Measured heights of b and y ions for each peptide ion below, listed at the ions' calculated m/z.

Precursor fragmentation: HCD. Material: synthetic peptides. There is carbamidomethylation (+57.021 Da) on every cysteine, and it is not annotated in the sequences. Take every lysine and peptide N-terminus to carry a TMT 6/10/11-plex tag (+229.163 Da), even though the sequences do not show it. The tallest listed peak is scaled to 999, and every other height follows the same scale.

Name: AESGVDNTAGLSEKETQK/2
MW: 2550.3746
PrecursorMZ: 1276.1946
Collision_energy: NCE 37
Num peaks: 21
301.207 360 b1
376.276 490 y1
430.250 579 b2
504.334 190 y2
517.282 260 b3
574.303 390 b4
605.382 320 y3
673.372 290 b5
734.425 170 y4
788.399 999 b6
882.499 160 y12 2+
902.442 250 b7
1003.489 190 b8
1074.526 160 b9
1091.682 190 y5
1131.548 150 b10
1220.725 110 y6
1244.632 80 b11
1307.757 200 y7
1477.863 110 y9
1649.947 80 y11

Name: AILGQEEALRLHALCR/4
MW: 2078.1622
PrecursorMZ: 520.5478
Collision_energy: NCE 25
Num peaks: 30
175.119 21 y1
260.139 21 y4 2+
328.668 31 y5 2+
335.150 21 y2
370.550 21 y9 3+
413.564 62 y10 3+
414.291 598 b2
448.234 62 y3
456.579 155 y11 3+
463.261 51 y7 2+
499.265 93 y12 3+
518.272 155 y13 3+
519.271 144 y4
519.803 319 y8 2+
520.974 144 b12 3+
527.375 618 b3
544.653 41 b13 3+
555.322 566 y9 2+
555.967 21 y14 3+
584.397 402 b4
619.843 865 y10 2+
655.885 21 b10 2+
656.330 10 y5
684.364 999 y11 2+
712.456 360 b5
748.394 113 y12 2+
769.414 62 y6
776.904 206 y13 2+
780.957 21 b12 2+
841.498 82 b6

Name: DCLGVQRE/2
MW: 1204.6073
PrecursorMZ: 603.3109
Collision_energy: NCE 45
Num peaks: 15
148.060 190 y1
304.162 160 y2
345.197 709 b1
431.216 10 y7 2+
432.220 80 y3
505.228 729 b2
529.784 40 b7 2+
531.289 30 y4
588.310 120 y5
618.312 250 b3
675.333 999 b4
701.394 60 y6
774.402 210 b5
861.425 330 y7
902.460 80 b6